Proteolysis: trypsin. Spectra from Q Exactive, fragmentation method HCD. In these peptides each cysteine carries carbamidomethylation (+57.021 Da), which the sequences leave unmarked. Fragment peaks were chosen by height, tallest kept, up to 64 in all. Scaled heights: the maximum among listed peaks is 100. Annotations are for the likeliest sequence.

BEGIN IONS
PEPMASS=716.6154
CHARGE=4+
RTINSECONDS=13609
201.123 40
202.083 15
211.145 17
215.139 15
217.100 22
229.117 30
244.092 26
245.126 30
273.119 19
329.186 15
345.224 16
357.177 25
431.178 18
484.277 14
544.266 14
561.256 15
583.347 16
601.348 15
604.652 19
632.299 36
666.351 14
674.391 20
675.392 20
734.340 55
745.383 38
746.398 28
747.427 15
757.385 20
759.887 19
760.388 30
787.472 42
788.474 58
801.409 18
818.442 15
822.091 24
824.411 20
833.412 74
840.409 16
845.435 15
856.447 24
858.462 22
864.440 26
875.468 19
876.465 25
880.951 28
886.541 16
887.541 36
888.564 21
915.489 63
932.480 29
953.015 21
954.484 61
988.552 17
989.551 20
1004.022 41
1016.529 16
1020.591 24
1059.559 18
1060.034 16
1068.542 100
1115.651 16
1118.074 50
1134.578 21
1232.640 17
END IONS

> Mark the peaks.
632.299 (y5); 745.383 (y6); 858.462 (y7); 915.489 (y8); 759.887 (y13 2+); 824.411 (y14 2+); 880.951 (y15 2+); 954.484 (y16 2+); 1004.022 (y17 2+); 1068.542 (y18 2+); 1118.074 (y19 2+); 845.435 (y22 3+); 864.440 (y23 3+); 202.083 (b3); 273.119 (b4); 1060.034 (b21 2+); 245.126 (a4); 244.092 (int. GAD); 357.177 (int. GADL); 760.388 (y13 2+ M+1)

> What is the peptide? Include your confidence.
GSGAGADLVEVFLEHTDHLGLLAEQER
Assignment confidence: very high, 99%
Likely co-fragmented peptide: SVITTVVGAADSASR, charge 2, m/z 717.38; its peaks: 734.340 (y8); 833.412 (y9); 932.480 (y10); 1134.578 (y12)